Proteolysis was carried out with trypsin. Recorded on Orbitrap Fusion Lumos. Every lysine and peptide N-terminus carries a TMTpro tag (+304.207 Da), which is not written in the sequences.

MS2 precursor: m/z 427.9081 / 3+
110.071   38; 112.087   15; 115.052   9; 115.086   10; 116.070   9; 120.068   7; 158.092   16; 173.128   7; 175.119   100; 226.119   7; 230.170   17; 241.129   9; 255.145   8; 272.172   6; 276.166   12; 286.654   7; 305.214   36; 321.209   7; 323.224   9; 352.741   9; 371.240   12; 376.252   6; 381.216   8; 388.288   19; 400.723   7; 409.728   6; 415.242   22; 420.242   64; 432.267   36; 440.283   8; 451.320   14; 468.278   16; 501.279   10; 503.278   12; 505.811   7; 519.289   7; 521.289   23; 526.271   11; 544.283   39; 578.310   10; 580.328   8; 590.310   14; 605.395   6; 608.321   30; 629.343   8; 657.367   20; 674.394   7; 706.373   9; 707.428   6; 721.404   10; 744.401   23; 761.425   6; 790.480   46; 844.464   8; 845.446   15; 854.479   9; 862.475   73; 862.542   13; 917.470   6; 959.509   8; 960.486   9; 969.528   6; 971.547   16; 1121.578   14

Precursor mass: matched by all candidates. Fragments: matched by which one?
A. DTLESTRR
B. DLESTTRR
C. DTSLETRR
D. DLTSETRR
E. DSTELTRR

The answer is C. Counting the matched b and y ions gives 8 for A, 4 for B, 10 for C, 5 for D and 6 for E.

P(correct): 0.99
Labelled peaks: 112.09 (immonium R-NH3); 158.09 (y1-NH3); 175.12 (y1); 305.21 (cleaved tag); 381.22 (y6++); 415.24 (y3-NH3); 420.24 (b1); 432.27 (y3); 503.28 (b2-H2O); 521.29 (b2); 544.28 (y4-NH3); 580.33 (a3); 590.31 (b3-H2O); 608.32 (b3); 657.37 (y5-NH3); 674.39 (y5); 721.40 (b4); 744.40 (y6-NH3); 761.43 (y6); 844.46 (y7-H2O); 845.45 (y7-NH3); 862.48 (y7)